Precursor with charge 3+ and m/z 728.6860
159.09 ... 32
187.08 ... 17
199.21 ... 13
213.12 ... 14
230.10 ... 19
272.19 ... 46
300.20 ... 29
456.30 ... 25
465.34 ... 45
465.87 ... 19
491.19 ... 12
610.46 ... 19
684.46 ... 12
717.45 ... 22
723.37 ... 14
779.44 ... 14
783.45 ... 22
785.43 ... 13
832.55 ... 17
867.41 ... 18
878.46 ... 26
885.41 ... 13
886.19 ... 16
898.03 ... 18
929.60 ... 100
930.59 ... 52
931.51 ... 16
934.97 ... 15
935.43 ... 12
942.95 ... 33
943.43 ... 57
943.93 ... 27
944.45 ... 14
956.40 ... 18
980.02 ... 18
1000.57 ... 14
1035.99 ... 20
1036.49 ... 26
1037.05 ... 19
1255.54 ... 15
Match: LWAC[Carbamidomethyl]DHWNTAPDILC[Carbamidomethyl]LAK - 90%
PTMs: carbamidomethylation on C4 and carbamidomethylation on C15 | Formula: C98H146N26O27S2 | Precursor mass error: +3.2 ppm | Intensity explained: 51% | Cleavages seen: 8 of 17 | Protein match: Putative [LysW]-aminoadipate semialdehyde/glutamate semialdehyde transaminase (lysJ, A9A1K8) | Order not shown by the fragments: A3-H6, W7-T9, C15-K18
Matched peaks: [(491.19, "y4"), (717.45, "y6"), (832.55, "y7"), (929.60, "y8"), (465.34, "y8++"), (1000.57, "y9"), (943.43, "y16++"), (1035.99, "y17++"), (300.20, "b2"), (783.45, "b6"), (1255.54, "b10"), (272.19, "a2"), (159.09, "imm(W)"), (930.59, "y8 iso1")]

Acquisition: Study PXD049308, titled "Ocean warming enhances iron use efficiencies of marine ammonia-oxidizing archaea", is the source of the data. Taxonomy: Nitrosopumilus maritimus SCM1. Sample details: strain: SCM1; material: whole cells; medium: trace metal clean medium with 1 mM ammonia. Cleaved with trypsin. Spectrometer: Orbitrap Fusion. The fragment scans are low resolution (about ±0.5 m/z).